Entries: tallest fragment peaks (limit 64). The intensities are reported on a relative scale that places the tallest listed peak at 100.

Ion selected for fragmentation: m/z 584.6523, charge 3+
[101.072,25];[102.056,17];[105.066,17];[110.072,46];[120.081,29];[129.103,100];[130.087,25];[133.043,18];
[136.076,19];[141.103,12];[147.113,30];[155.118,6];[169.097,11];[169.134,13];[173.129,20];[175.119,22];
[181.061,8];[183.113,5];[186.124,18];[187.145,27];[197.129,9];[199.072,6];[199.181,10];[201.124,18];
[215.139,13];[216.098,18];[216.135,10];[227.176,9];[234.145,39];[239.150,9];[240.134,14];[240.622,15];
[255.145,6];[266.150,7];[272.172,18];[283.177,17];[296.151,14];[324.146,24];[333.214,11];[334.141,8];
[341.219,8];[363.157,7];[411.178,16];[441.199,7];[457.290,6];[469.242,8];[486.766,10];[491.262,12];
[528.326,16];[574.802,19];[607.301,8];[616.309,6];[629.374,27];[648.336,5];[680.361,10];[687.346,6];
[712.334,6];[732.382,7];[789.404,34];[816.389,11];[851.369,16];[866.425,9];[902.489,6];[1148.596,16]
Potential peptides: {"LSQKFPK(+57.02)ADFAEVSK": 0.70}
Measured neutral mass: 1750.935 Da
Ions assigned: 101.072 Q immonium, 102.056 E immonium, 120.081 F immonium, 129.103 y1-H2O, 130.087 y1-NH3, 147.113 y1, 173.129 a2, 183.113 b2-H2O, 201.124 b2, 216.135 y2-H2O, 234.145 y2, 333.214 y3, 334.141 int. ADF, 469.242 int. PK(+57.02)AD, 491.262 int. SQKF, 574.802 y10²⁺, 616.309 int. PK(+57.02)ADF, 648.336 y11²⁺, 680.361 y6, 687.346 int. PK(+57.02)ADFA, 866.425 y8, 1148.596 y10

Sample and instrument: Sample from Equus caballus. Protease: trypsin. Data were collected on Q Exactive.